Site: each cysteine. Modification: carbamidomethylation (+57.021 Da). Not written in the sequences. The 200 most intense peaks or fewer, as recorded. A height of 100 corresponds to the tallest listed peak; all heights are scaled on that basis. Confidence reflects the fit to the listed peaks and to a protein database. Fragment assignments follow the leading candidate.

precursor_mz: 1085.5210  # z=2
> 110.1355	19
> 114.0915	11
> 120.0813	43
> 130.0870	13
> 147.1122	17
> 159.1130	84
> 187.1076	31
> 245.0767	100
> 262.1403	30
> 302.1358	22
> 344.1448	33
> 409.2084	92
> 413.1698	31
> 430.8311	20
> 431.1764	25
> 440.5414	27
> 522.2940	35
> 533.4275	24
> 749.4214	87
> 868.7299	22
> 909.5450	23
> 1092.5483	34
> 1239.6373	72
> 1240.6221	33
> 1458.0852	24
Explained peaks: 120.08 imm F, 130.09 y(1)-NH3, 147.11 y(1), 159.11 internal SV-CO, 187.11 internal SV, 245.08 internal DE, 262.14 y(2), 302.14 internal SVD, 344.14 internal VDE, 409.21 y(3), 431.18 internal SVDE, 522.29 y(4), 749.42 y(6), 1239.64 y(10)
Interpretation: DASKSVDEVFDEVVQIFDK
Confidence: 90%
PTMs: none
Elemental formula: C96H148N22O35
Calculated mass: 2169.0477 Da
Backbone bonds with an ion: 6 of 18
Precursor neutral mass: 2169.027 Da
Order not shown by the fragments: D1-V9, F10-V13, V14-Q15

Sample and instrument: The material is from Homo sapiens. Fragmented by HCD.